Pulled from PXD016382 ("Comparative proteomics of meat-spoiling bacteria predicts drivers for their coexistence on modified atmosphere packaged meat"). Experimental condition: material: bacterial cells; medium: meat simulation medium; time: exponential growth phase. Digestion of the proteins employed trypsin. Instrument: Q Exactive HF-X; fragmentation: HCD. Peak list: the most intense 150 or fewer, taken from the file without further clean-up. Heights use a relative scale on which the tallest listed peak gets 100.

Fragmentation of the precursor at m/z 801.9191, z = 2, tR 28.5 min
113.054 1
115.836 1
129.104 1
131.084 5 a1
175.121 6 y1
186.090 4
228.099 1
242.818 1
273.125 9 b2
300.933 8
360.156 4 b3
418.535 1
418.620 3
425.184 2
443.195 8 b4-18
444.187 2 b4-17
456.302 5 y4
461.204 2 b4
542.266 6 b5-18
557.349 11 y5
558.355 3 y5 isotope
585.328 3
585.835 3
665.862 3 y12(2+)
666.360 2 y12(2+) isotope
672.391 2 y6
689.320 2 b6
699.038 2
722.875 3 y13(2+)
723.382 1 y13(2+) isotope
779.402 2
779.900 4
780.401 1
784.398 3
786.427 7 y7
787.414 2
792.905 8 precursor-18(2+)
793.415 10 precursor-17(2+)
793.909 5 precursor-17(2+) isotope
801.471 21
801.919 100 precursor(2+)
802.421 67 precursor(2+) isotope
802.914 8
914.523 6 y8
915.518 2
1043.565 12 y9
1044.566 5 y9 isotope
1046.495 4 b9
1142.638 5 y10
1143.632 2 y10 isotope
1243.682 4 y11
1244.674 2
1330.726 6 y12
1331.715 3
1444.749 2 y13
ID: [Carbamidomethyl]-TNSTVEKNDTPAIR
How sure: fairly confident
Mods: carbamidomethylation on the N-terminus; Theoretical neutral mass: 1601.8009 Da; Explained intensity: 80%; Backbone bonds with an ion: 11 of 13; Species: Brochothrix thermosphacta; Measured neutral mass: 1601.824 Da; Residues whose order the peaks leave open: P11-I13